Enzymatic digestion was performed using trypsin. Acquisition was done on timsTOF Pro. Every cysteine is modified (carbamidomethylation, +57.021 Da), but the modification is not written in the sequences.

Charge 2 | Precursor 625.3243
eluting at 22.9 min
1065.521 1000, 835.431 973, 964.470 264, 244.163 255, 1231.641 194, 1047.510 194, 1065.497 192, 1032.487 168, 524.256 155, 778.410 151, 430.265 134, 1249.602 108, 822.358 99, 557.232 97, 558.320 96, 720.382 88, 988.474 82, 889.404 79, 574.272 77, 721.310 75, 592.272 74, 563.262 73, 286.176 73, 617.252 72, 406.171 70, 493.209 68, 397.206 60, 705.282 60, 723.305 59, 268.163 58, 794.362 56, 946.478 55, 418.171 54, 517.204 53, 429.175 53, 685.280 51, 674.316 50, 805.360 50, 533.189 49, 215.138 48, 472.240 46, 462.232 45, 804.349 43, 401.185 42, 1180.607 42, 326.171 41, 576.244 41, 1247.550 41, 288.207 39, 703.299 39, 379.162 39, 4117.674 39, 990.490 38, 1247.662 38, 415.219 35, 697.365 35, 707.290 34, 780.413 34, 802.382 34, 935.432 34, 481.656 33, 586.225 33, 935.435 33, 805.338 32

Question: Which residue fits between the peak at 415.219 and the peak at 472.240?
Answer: The peaks are 57.021 apart, matching glycine (G) with residue mass 57.021.

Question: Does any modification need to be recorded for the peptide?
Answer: Nope.

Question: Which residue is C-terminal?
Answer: Lysine [K].

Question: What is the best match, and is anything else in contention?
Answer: AITEGGYQSVPK - 99%

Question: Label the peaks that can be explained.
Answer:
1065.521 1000 y(10), 835.431 973 y(8), 964.470 264 y(9), 244.163 255 y(2), 1231.641 194 ?, 1047.510 194 y(10)-18, 1065.497 192 ?, 1032.487 168 ?, 524.256 155 y(10)-18^2+, 778.410 151 y(7), 430.265 134 y(4), 1249.602 108 ?, 822.358 99 ?, 557.232 97 ?, 558.320 96 y(5), 720.382 88 ?, 988.474 82 b(10)-18, 889.404 79 b(9)-18, 574.272 77 ?, 721.310 75 ?, 592.272 74 ?, 563.262 73 ?, 286.176 73 b(3), 617.252 72 ?, 406.171 70 internal GGYQ, 493.209 68 ?, 397.206 60 b(4)-18, 705.282 60 ?, 723.305 59 ?, 268.163 58 b(3)-18, 794.362 56 ?, 946.478 55 ?, 418.171 54 ?, 517.204 53 ?, 429.175 53 ?, 685.280 51 ?, 674.316 50 b(7)-18, 805.360 50 ?, 533.189 49 ?, 215.138 48 internal IT, 472.240 46 b(5), 462.232 45 ?, 804.349 43 ?, 401.185 42 ?, 1180.607 42 ?, 326.171 41 ?, 576.244 41 ?, 1247.550 41 ?, 288.207 39 ?, 703.299 39 ?, 379.162 39 internal YQS, 4117.674 39 ?, 990.490 38 ?, 1247.662 38 ?, 415.219 35 b(4), 697.365 35 ?, 707.290 34 ?, 780.413 34 ?, 802.382 34 ?, 935.432 34 ?, 481.656 33 ?, 586.225 33 ?, 935.435 33 ?, 805.338 32 ?